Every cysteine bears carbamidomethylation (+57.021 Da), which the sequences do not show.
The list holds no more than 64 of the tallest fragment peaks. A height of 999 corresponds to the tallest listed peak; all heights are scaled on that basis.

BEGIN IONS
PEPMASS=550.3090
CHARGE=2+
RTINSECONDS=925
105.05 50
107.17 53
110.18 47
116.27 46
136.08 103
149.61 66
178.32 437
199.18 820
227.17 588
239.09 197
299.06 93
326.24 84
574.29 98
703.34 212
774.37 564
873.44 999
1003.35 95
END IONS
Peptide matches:
#1 IIVAEQEAAR, probability 90%
Calculated monoisotopic mass: 1098.6033 Da
Error: +0.1 ppm
Share of listed intensity explained: 74%
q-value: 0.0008
Precursor neutral mass: 1098.603 Da
Order not shown by the fragments: Q6-R10
Fragment assignments:
- y8, 873.44
- a2, 199.18
- b2, 227.17
- y7, 774.37
- y6, 703.34
- y5, 574.29
- b3, 326.24

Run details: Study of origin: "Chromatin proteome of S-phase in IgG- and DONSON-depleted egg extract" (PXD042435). The specimen is from Xenopus laevis. Recorded for this sample: material: egg extract replicating chromatin; fraction: band 02. Protease used: trypsin. Which instrument? Orbitrap Fusion Lumos.